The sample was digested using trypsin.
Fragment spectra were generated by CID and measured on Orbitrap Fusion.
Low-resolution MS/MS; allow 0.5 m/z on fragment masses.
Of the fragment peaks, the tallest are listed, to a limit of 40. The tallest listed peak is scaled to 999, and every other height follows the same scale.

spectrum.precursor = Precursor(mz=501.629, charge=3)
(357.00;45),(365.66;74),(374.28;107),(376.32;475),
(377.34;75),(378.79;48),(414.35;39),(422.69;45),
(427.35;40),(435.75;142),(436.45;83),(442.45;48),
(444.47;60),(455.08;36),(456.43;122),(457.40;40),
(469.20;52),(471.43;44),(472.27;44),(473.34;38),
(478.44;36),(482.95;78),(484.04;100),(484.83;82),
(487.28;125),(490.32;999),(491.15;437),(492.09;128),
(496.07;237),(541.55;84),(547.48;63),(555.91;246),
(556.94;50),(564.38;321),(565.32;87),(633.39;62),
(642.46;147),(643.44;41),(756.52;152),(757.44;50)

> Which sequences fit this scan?
[TMT6plex]-LLWNNQEK[TMT6plex]
Confidence: high, 99%
Could also be: -

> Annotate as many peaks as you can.
376.32 y(1) +K[TMT6plex], 633.39 y(3) +QE, 374.28 y(4)²⁺ +N, 456.43 b(2) +[TMT6plex]-LL, 642.46 b(3) +W, 756.52 b(4) +N, 378.79 b(4)²⁺, 435.75 b(5)²⁺ +N, 564.38 b(7)²⁺ +QE, 487.28 y(2)-H2O, 377.34 y(1) 13C, 457.40 b(2) 13C, 643.44 b(3) 13C, 757.44 b(4) 13C

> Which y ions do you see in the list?
y1, y3 and y4.

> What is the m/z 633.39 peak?
The m/z 633.39 peak is y(3), meaning the last 3 residues (QEK), charge 1+.

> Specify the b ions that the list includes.
b2, b3, b4, b5 and b7.

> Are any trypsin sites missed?
Zero.